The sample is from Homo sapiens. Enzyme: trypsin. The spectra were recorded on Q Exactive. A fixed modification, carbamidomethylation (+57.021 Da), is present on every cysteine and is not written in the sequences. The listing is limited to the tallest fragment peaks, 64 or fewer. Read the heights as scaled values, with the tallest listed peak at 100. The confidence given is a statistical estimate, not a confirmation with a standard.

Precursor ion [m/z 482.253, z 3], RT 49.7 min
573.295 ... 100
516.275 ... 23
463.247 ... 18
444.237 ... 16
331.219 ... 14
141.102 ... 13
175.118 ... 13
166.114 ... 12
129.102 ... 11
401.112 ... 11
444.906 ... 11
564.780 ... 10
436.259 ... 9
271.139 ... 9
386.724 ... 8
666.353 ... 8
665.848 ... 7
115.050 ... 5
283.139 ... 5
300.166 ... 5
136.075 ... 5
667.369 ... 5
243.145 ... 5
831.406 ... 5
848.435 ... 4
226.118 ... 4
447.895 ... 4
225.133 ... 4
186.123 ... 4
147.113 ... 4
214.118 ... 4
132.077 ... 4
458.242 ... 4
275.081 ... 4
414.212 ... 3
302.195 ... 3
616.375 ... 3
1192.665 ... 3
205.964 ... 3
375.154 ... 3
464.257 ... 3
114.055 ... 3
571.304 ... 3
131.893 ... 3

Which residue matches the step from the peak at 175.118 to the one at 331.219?
A residue mass of 156.101, that of arginine (R), matches the observed gap of 156.101.

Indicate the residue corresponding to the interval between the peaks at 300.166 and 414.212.
Gap: 114.046 | Match: asparagine (N) | Residue mass: 114.043

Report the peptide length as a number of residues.
Number of residues: 12.

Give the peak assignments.
175.118	y1
331.219	y2
166.114	y2^2+
386.724	y7^2+
436.259	y8^2+
516.275	y9^2+
573.295	y10^2+
463.247	y11^3+
300.166	b2
414.212	b3
564.780	y10-17^2+
283.139	b2-17
275.081	int(NC)

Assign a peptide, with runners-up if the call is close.
#1 GK(+114.04)NCVAIAADRR - confident, 99%